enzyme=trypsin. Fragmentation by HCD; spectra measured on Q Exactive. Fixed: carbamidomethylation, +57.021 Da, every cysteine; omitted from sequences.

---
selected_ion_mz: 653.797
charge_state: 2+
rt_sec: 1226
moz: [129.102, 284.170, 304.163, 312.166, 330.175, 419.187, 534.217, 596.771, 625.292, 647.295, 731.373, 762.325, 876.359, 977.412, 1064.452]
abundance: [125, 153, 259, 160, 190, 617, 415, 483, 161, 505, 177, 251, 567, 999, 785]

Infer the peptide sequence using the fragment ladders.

The precursor sits at m/z 653.797 with charge 2+, so the neutral mass is 1305.579 Da.

y ions: C-terminus first, starting mass water plus a proton (19.018):
y2 304.163: +285.145 = a gap, perhaps E + R, or V + W
y3 419.187: +115.024 = D
y4 534.217: +115.030 = D
y5 647.295: +113.078 = L/I
y6 762.325: +115.030 = D
y7 876.359: +114.034 = N
y8 977.412: +101.053 = T
y9 1064.452: +87.040 = S
Beyond the last y ion, up to the whole peptide (MH+): 242.13 = a gap, perhaps E + L/I, or K + N

These singly charged ions give only part of the sequence: <242.13>STNDLDD<285.145>. Each L may be isoleucine.

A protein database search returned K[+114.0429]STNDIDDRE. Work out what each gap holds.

- K[+114.0429]: calculated 242.138, observed 242.13
- RE: calculated 285.144, observed 285.145
Its calculated mass is 1305.580 Da, and the precursor gives 1305.579.

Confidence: secure, 99%
Peak annotations: 977.41 is y8, 1064.45 is y9, 419.19 is y3, 876.36 is y7, 647.30 is y5, 534.22 is y4, 304.16 is y2, 762.33 is y6, 330.18 is b2, 312.17 is b2-H2O